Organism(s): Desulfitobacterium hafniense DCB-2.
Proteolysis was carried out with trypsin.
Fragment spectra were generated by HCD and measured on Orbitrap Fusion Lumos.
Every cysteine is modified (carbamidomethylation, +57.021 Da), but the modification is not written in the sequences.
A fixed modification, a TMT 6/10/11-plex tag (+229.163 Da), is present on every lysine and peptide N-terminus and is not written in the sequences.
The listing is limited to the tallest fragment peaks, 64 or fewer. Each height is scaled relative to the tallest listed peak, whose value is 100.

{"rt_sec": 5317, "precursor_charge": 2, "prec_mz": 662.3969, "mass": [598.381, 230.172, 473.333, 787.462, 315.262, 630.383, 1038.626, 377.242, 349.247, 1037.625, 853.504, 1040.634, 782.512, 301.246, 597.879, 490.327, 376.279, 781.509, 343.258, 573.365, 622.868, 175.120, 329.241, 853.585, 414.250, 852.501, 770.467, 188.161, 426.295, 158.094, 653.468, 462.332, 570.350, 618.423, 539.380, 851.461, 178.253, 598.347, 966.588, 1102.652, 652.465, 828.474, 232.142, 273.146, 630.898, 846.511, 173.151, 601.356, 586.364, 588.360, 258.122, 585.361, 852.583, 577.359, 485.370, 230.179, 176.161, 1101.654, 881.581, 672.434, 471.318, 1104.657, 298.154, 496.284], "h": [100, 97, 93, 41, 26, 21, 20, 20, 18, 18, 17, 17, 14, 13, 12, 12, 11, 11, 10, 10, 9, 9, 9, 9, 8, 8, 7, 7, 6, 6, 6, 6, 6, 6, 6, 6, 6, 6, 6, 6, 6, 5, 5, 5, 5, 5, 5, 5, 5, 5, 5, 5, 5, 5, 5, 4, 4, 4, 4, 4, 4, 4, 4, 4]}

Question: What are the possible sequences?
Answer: FLM(ox)VDPK [confident, 99%]

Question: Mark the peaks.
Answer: 230.17 (intact tag), 349.25 (a1), 376.28 (y1), 377.24 (b1), 462.33 (a2), 473.33 (y2), 490.33 (b2), 570.35 (y3-H2O), 573.37 (b3-CH4SO), 588.36 (y3), 672.43 (b4-CH4SO), 770.47 (y5-CH4SO), 787.46 (b5-CH4SO), 851.46 (b5)

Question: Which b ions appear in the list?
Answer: b1, b2 and b5.

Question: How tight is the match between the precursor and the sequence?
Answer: The expected m/z is 662.3910, making the error +8.9 ppm.

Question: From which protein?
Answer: Cell divisionFtsK/SpoIIIE (Dhaf_2954, B8FYQ4), residues 573 to 579.

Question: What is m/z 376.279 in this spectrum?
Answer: m/z 376.279 = y1; the last residue (K), charge 1+.